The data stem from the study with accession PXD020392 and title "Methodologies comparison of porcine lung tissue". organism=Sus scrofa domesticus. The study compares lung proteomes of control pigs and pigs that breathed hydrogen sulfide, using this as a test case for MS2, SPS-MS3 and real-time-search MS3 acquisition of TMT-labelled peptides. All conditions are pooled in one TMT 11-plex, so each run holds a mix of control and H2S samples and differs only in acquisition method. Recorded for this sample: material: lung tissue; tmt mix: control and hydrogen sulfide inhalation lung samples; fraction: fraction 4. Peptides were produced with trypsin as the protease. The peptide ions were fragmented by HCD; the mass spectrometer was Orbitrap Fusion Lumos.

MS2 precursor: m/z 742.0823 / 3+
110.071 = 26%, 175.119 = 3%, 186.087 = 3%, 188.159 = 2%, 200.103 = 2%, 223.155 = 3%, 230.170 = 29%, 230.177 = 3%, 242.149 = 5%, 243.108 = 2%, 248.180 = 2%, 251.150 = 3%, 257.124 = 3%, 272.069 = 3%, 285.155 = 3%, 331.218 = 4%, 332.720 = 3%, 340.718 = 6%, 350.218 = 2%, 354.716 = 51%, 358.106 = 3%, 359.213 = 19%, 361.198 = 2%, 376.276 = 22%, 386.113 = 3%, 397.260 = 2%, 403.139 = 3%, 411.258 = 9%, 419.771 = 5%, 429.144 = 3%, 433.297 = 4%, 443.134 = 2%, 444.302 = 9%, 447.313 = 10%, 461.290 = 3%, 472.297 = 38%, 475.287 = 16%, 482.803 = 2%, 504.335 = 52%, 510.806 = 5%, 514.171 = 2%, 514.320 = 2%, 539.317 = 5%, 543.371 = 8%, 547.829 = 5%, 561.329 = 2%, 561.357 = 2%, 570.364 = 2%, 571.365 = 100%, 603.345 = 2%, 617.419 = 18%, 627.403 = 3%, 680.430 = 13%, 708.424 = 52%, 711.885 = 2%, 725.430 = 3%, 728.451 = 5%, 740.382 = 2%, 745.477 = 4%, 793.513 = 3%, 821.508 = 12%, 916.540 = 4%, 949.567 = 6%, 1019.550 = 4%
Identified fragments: 376.276 is y1 +K(tmt) | 447.313 is y2 +A | 504.335 is y3 +G | 617.419 is y4 +I | 745.477 is y5 +Q | 916.540 is y7 +GN | 1019.550 is y8 +C | 359.213 is b1 +(tmt)-E | 472.297 is b2 +I | 571.365 is b3 +V | 708.424 is b4 +H | 354.716 is b4^2 | 821.508 is b5 +I | 411.258 is b5^2 | 949.567 is b6 +Q | 475.287 is b6^2 | 510.806 is b7^2 +A | 539.317 is b8^2 +G | 603.345 is b9^2 +Q | 740.382 is b12^2 +CGN | 728.451 is y5-NH3 | 331.218 is a1 | 444.302 is a2 | 543.371 is a3 | 680.430 is a4 | 793.513 is a5 | 186.087 is int. GQ | 200.103 is int. QA | 223.155 is int. HI-CO | 242.149 is int. IQ | 243.108 is int. NQ | 251.150 is int. HI | 257.124 is int. QAG | 350.218 is int. IVH | 403.139 is int. QCGN | 110.071 is H immonium | 230.170 is intact tag
Best candidate: (tmt)-EIVHIQAGQCGNQIGAK(tmt), probability 50% or (tmt)-EIVHLQAGQCGNQIGAK(tmt), probability 50%
Mass alone cannot separate the I and L versions.
Neutral mass: 2223.225 Da